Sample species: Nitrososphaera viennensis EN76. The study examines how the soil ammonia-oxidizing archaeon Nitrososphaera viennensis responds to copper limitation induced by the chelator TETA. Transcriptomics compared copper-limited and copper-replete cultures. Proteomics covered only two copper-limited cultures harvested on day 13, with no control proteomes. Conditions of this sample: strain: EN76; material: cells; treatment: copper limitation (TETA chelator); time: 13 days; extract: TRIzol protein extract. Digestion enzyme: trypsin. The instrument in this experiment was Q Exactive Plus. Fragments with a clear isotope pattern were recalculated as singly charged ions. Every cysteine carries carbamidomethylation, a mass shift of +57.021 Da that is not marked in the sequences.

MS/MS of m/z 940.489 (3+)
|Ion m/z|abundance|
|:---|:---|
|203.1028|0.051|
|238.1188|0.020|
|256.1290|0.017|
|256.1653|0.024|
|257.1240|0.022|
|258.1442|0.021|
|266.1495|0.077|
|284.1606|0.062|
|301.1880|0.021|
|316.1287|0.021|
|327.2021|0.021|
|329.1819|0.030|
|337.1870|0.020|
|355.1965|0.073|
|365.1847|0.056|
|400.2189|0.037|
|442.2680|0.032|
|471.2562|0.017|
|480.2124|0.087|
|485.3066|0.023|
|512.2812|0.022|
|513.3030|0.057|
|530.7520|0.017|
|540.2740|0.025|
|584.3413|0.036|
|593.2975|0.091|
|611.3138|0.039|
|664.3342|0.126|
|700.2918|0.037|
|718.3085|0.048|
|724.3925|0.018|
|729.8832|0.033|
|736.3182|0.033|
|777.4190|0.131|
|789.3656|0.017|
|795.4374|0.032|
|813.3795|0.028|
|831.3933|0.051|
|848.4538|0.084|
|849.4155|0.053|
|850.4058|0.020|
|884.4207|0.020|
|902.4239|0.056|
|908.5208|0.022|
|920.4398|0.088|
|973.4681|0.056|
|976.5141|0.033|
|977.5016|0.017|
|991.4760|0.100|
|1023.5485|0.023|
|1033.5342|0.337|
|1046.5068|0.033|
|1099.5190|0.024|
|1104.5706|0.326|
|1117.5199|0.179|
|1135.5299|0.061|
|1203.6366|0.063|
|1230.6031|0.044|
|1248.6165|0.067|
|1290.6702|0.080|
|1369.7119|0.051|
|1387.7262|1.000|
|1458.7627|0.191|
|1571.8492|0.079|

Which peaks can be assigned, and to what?
203.1028  b(2)
238.1188  internal-APS-H2O
256.1290  internal-APS
256.1653  internal-LAA
257.1240  internal-AGQ
258.1442  internal-SGI
266.1495  internal-PSV-H2O
284.1606  internal-PSV
316.1287  b(3)-H2O
329.1819  internal-ASGI
355.1965  internal-APSV
365.1847  y(3)
480.2124  y(4)
540.2740  internal-PSVAGQ
593.2975  y(5)
664.3342  y(6)
718.3085  b(7)-H2O
729.8832  y(15)++
736.3182  b(7)
777.4190  y(7)
831.3933  b(8)-H2O
848.4538  y(8)
902.4239  b(9)-H2O
920.4398  b(9)
973.4681  b(10)-H2O
976.5141  y(9)
991.4760  b(10)
1033.5342  y(10)
1104.5706  y(11)
1117.5199  b(12)-H2O
1135.5299  b(12)
1203.6366  y(12)
1230.6031  b(13)-H2O
1248.6165  b(13)
1290.6702  y(13)
1369.7119  y(14)-H2O
1387.7262  y(14)
1458.7627  y(15)
1571.8492  y(16)

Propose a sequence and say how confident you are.
TTMSDSLLAASGIIAPSVAGQALALDSMK
Probability correct: 99%

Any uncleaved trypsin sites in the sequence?
It has none.